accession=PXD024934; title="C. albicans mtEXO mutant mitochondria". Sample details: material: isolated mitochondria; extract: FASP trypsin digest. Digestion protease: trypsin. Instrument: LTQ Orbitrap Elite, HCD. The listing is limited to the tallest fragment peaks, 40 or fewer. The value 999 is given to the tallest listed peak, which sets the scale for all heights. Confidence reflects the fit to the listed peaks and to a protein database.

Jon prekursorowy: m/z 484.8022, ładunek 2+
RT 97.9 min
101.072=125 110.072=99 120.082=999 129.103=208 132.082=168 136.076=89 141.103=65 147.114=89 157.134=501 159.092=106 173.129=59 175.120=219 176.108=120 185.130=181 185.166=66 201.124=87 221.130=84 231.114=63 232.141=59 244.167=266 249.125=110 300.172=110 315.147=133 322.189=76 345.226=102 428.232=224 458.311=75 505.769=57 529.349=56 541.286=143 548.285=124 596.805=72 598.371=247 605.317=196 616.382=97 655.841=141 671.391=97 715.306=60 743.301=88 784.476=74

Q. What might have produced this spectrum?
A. AILWQIPK (95%)

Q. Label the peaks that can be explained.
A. 157.134 (a2), 244.167 (y2), 428.232 (internal LWQ), 129.103 (y1-H2O), 185.130 (b2), 101.072 (imm(Q)), 159.092 (imm(W)), 671.391 (y5), 147.114 (y1), 784.476 (y6)

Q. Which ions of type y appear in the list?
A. y1, y2, y5 and y6.

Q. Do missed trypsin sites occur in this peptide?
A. No missed sites.